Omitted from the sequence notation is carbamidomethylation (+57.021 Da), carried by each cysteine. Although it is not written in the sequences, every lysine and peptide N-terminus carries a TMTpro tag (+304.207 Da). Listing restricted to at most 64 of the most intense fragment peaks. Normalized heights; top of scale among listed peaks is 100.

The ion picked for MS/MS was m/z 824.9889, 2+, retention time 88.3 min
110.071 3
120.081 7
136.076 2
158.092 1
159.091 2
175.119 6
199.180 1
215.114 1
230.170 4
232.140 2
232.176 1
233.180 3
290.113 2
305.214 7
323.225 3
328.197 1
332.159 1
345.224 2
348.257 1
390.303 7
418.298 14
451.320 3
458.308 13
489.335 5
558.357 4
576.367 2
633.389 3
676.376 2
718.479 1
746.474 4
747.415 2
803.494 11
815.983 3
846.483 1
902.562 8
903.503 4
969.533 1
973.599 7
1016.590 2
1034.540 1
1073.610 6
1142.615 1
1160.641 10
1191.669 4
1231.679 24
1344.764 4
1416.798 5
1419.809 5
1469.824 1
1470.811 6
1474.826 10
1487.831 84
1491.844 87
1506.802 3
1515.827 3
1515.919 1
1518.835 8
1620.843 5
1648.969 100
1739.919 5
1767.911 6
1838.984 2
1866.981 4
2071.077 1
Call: IASGLGVAW[+31.9898]IIGR
Est. probability: 0.90
Modified residues: dioxidation on W9 | Elemental formula: C69[13C]7H126N18[15N]2O20 | Mass error: -0.0 ppm | Share of listed intensity explained: 49% | Order taken from the database: none
Marked peaks: 158.09 (y_1-NH3), 159.09 (imm. W), 175.12 (y_1), 215.11 (y_2-NH3), 232.14 (y_2), 305.21 (tag ion), 328.20 (y_3-NH3), 345.22 (y_3), 390.30 (a_1), 418.30 (b_1), 458.31 (y_4), 489.34 (b_2), 558.36 (b_3-H2O), 576.37 (b_3), 633.39 (b_4), 676.38 (y_5), 718.48 (a_5), 746.47 (b_5), 747.42 (y_6), 803.49 (b_6), 815.98 (parent-H2O(2+)), 846.48 (y_7), 902.56 (b_7), 903.50 (y_8), 973.60 (b_8), 1016.59 (y_9), 1073.61 (y_10), 1160.64 (y_11), 1191.67 (b_9), 1231.68 (y_12), 1648.97 (parent)

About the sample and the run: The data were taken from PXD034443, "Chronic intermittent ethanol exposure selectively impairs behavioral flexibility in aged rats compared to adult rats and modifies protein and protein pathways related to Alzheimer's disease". The biological material was derived from Rattus norvegicus. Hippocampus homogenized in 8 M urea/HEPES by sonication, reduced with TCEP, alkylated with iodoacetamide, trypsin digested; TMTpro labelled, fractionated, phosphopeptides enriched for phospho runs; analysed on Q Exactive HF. Sample details: material: hippocampus; time: aged (70 weeks old at start); tmt mix: ethanol gavage and water gavage rats; fraction: 22. The protease here was trypsin. The instrument in this experiment was Q Exactive HF.